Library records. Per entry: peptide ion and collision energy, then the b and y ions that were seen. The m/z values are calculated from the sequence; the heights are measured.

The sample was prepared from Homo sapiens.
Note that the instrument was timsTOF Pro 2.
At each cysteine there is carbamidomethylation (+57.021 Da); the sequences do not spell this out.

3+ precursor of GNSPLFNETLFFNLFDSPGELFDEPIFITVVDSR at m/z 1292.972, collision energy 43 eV
476.2463 276 y4
573.8295 526 y10++
638.3508 368 y11++
676.3624 145 y6
859.3945 513 b8
936.5149 276 y8
967.4989 999 y17++
1068.5284 868 y19++
1146.6517 289 y10
1198.6046 828 y21++
1220.5946 592 b11
1255.6261 276 y22++
1329.1603 368 y23++
1537.7897 565 y13

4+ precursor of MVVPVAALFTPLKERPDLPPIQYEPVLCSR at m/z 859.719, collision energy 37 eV
231.1162 450 b2
262.1510 366 y2
330.1846 175 b3
366.1971 383 y6++
427.2374 191 b4
430.7184 92 y7++
512.2501 200 y8++
535.2657 375 y4
576.2793 541 y9++
634.3341 316 y5
668.3800 549 b7
729.8741 92 y12++
731.3868 999 y6
781.4641 275 b8
860.4294 408 y7
875.5079 341 b16++
1023.4928 425 y8
1038.0897 92 b19++
1151.5514 191 y9
1204.1438 441 y20++
1207.1874 83 b22++
1254.6676 416 y21++
1288.7191 133 b23++
1328.2018 225 y22++
1353.2404 92 b24++
1384.7438 258 y23++

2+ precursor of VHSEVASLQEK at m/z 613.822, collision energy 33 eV
237.1346 661 b2
276.1554 907 y2
324.1666 999 b3
404.2140 907 y3
453.2092 630 b4
517.2980 645 y4
552.2776 476 b5
604.3301 768 y5
623.3148 738 b6
675.3672 722 y6
710.3468 169 b7
774.4356 815 y7
823.4308 323 b8
903.4782 738 y8
951.4894 384 b9
990.5102 630 y9
1127.5691 369 y10

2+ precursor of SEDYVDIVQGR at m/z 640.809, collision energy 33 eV
217.0819 250 b2
232.1404 216 y2
332.1088 330 b3
360.1990 300 y3
459.2674 411 y4
495.1722 364 b4
572.3515 390 y5
594.2406 245 b5
687.3784 999 y6
709.2675 334 b6
786.4468 313 y7
822.3516 89 b7
949.5101 292 y8
1064.5371 360 y9

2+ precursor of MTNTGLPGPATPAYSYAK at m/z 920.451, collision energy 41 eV
347.1384 64 b3
381.2133 139 y3
448.1860 64 b4
468.2453 261 y4
505.2075 430 b5
618.2916 261 b6
631.3086 366 y5
715.3444 238 b7
799.3985 366 y7
900.4462 64 y8
940.4557 302 b10
971.4833 58 y9
1068.5360 58 y10
1125.5575 180 y11
1222.6102 999 y12
1335.6943 279 y13
1392.7158 128 y14
1622.7520 186 b16

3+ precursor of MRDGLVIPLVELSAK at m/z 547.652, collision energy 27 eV
218.1499 252 y2
305.1819 101 y3
418.2660 242 y4
428.7606 575 y8++
547.3086 252 y5
573.2814 252 b5
646.3770 726 y6
672.3497 999 b6
755.4536 101 y14++
759.4611 383 y7
785.4338 232 b7
856.5139 404 y8
969.5979 121 y9
995.5707 101 b9

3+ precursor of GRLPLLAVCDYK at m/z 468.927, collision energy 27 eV
310.1761 454 y2
327.2139 371 b3
424.2667 340 b4
425.2031 394 y3
537.3508 984 b5
548.3026 325 b10++
585.2337 553 y4
650.4348 469 b6
684.3021 999 y5
721.4719 250 b7
755.3392 106 y6
868.4233 318 y7
981.5074 447 y8
1095.5979 280 b10